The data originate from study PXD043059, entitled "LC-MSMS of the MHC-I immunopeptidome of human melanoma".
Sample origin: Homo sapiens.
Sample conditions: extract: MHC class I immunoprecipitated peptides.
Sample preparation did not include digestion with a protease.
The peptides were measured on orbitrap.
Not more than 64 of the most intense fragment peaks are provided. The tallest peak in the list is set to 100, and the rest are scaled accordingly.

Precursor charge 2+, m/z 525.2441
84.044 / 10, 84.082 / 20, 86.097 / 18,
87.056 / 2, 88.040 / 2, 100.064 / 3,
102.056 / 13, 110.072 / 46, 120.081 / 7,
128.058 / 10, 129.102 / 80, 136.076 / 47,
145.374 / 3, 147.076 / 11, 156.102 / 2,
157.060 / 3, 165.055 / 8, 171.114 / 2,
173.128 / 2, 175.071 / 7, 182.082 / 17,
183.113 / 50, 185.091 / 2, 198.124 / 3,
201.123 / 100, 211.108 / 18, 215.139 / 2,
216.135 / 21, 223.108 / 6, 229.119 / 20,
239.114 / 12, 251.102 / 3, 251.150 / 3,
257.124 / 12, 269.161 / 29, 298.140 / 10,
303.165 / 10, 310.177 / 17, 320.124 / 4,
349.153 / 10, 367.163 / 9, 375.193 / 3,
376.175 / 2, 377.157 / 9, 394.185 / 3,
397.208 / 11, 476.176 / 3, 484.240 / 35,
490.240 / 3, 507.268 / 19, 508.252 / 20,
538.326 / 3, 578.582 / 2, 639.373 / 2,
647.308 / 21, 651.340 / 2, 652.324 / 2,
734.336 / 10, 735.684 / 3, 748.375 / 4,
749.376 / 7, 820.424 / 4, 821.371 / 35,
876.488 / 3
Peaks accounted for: y(1) (182.08), y(2) (310.18), y(3) (397.21), y(4) (484.24), y(5) (647.31), y(6) (734.34), y(7) (821.37), b(2) (229.12), b(2)-H2O (211.11), b(3)-H2O (298.14), a(1) (102.06), a(2) (201.12), int SS-CO (147.08), int SS-H2O (157.06), int SS (175.07), int SK-H2O (198.12), int SK (216.14), int SY-CO (223.11), int SY (251.10), int SSK (303.17), immonium E-H2O (84.04), immonium K-NH3 (84.08), immonium Y (136.08)
Peptide candidates:
1. EVSSYSSKY, 0.99
Modifications: none
Formula: C46H68N10O18
Monoisotopic mass: 1048.4713 Da
Share of listed intensity explained: 52%
Bond coverage: 7 of 8
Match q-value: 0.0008
Taxon: Homo sapiens
Neutral mass: 1048.474 Da